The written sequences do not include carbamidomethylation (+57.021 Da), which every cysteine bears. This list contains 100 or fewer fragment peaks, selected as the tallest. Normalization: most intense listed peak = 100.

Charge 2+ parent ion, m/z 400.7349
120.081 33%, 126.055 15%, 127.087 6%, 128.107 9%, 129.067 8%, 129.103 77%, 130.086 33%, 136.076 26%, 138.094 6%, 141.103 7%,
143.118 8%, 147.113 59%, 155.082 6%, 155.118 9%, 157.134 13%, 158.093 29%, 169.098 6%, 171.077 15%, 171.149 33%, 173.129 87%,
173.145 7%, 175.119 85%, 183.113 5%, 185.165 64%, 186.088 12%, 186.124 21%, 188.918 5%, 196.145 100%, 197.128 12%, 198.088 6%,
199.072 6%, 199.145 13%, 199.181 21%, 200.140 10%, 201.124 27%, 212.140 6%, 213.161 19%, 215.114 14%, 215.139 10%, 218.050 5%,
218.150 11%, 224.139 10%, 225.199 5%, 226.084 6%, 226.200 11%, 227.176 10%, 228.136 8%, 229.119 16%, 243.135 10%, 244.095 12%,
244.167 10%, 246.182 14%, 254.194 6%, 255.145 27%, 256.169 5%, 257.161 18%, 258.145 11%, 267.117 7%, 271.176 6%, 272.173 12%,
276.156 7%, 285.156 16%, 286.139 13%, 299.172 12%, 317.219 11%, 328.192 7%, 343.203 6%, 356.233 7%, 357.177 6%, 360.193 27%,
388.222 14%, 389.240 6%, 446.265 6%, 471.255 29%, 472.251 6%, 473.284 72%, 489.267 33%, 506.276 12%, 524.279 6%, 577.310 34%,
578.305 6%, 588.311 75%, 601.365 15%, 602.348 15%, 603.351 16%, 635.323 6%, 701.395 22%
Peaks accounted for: 175.119 is y1 | 473.284 is y5 | 588.311 is y6 | 701.395 is y7 | 213.161 is b2 | 158.093 is y1-NH3 | 215.114 is y2-NH3 | 185.165 is a2 | 186.088 is int(GAG) | 286.139 is int(DLG) | 299.172 is int(LGAG) | 357.177 is int(DLGA)
Peptide: VLDLGAGR (very high, 98%)
Molecular formula: C34H61N11O11
Precursor mass error: +0.1 ppm
Matched intensity: 26%
Cleavages seen: 4 of 7
Protein's organism: Proteus mirabilis
Residues whose order the peaks leave open: L4-G7

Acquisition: The study covers Candida albicans and Proteus mirabilis HI4320. Peptides were generated by digestion with trypsin. Which instrument? Q Exactive HF.